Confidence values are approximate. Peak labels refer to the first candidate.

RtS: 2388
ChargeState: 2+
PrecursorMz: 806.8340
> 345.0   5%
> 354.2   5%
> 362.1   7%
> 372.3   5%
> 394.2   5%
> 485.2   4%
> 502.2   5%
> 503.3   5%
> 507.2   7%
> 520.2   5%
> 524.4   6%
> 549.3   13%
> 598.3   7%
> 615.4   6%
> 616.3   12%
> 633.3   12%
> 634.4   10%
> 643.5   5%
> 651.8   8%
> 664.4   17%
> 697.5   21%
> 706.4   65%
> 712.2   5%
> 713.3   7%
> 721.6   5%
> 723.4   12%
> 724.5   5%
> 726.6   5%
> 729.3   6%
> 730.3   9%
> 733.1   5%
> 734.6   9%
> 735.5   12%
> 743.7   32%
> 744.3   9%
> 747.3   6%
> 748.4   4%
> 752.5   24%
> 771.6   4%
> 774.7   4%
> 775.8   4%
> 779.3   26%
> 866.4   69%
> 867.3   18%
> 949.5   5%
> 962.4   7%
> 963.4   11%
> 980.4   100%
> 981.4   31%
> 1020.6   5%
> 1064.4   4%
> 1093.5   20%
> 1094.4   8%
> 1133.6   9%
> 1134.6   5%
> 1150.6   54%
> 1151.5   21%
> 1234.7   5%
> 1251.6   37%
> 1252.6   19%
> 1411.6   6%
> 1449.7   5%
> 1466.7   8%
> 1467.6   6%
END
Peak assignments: 549.3 -> y4, 664.4 -> y5 +D, 779.3 -> y6 +D, 866.4 -> y7 +S, 980.4 -> y8 +N, 1093.5 -> y9 +L, 1150.6 -> y10 +G, 1251.6 -> y11 +T, 1411.6 -> y12 +C(cam), 706.4 -> y12^2, 362.1 -> b3 +SNC(cam), 520.2 -> b5 +TG, 633.3 -> b6 +L, 747.3 -> b7 +N, 949.5 -> b9 +SD, 1064.4 -> b10 +D, 1466.7 -> b13 +C(cam)EI, 372.3 -> y3-NH3, 962.4 -> y8-H2O, 963.4 -> y8-NH3, 1133.6 -> y10-NH3, 697.5 -> y12-H2O^2, 345.0 -> b3-NH3, 502.2 -> b5-H2O, 615.4 -> b6-H2O, 616.3 -> b6-NH3, 729.3 -> b7-H2O, 730.3 -> b7-NH3, 1449.7 -> b13-NH3, 867.3 -> y7 isotope, 981.4 -> y8 isotope, 1094.4 -> y9 isotope, 1134.6 -> y10-NH3 isotope, 1151.5 -> y10 isotope, 1252.6 -> y11 isotope, 1467.6 -> b13 isotope
Suggested sequence: SNC(cam)TGLNSDDC(cam)EIK
How sure: 0.99
Could also be: n/a
Mods: carbamidomethylation on C3 and carbamidomethylation on C11
Calculated monoisotopic mass: 1611.6505 Da
Precursor error: +1.8 ppm
Intensity explained: 75%
Cleavages seen: 10 of 13
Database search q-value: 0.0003
Protein's organism: Mesomycoplasma hyopneumoniae
Order not shown by the fragments: S1-N2, C11-I13

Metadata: Species listed for the study: Mesomycoplasma hyopneumoniae 232 and Mycoplasma feriruminatoris. Recorded for this sample: strain: 232; material: cells; medium: Hayflick medium without glucose with 0.5% sodium pyruvate; time: 48 h growth. Proteolysis: trypsin. Precursors were fragmented using CID; instrument: LTQ Orbitrap Velos. Fragment masses are of low resolution, good to about 0.5 m/z.